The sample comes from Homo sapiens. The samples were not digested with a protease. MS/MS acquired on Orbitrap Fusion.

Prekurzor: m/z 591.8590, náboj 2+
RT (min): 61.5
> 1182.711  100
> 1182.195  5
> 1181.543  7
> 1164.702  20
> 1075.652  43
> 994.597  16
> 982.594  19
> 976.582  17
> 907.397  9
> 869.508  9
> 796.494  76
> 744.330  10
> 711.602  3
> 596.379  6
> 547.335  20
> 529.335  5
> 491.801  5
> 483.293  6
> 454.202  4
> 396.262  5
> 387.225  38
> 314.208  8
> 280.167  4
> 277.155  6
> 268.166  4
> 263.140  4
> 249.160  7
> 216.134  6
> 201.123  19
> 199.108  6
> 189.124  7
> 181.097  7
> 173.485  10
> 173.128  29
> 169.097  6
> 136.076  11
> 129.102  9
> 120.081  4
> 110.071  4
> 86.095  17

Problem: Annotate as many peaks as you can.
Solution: 189.12 -> y2, 387.23 -> y4, 869.51 -> y9, 982.59 -> y10, 491.80 -> y10++, 201.12 -> b2, 314.21 -> b3, 529.34 -> b5, 796.49 -> b8, 994.60 -> b10, 547.34 -> b11++, 976.58 -> b10-H2O, 1075.65 -> b11-H2O, 173.13 -> a2, 1182.71 -> precursor, 169.10 -> int. PA, 181.10 -> int. PT-H2O, 199.11 -> int. PT, 216.13 -> int. SK, 268.17 -> int. PAV, 396.26 -> int. KPAV, 86.10 -> L/I immonium

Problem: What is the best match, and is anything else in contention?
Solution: SLLSKPAVPTVA [99%]